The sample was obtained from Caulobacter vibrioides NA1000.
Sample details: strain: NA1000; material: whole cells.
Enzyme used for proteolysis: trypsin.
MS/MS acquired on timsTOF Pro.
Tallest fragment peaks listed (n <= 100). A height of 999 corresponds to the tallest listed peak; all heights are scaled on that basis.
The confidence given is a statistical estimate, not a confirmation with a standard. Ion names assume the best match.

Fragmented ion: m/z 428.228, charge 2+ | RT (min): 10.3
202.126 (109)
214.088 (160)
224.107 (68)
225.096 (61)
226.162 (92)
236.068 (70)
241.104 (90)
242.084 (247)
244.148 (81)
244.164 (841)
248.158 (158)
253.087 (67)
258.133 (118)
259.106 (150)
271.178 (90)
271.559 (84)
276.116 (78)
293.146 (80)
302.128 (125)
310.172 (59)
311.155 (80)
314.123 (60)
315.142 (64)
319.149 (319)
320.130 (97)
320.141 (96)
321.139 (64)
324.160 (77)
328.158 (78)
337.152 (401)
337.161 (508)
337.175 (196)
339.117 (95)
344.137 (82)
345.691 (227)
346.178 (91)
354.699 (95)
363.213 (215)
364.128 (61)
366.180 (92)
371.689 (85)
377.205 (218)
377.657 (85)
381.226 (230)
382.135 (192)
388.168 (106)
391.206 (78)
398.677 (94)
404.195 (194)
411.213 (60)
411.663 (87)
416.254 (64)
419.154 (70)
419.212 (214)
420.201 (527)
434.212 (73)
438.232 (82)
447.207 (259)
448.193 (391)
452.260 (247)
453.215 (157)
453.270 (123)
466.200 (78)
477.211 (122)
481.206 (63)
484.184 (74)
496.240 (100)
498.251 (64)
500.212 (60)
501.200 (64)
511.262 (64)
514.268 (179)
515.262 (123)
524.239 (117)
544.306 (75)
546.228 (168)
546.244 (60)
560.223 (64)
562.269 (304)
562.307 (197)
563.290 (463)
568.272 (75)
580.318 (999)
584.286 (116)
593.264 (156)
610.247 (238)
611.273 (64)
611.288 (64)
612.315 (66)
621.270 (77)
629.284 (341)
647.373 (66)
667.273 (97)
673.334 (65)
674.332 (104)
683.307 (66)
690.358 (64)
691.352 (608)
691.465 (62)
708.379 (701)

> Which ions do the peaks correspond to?
244.164  y2
381.226  y3
452.260  y4
580.318  y5
708.379  y6
354.699  y6^2
404.195  b3
363.213  y3-H2O
563.290  y5-NH3
691.352  y6-NH3
346.178  y6-NH3^2
259.106  b2-NH3
337.161  int QAH
434.212  int QAHP

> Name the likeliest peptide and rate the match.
{"FQQAHPK": "firm"}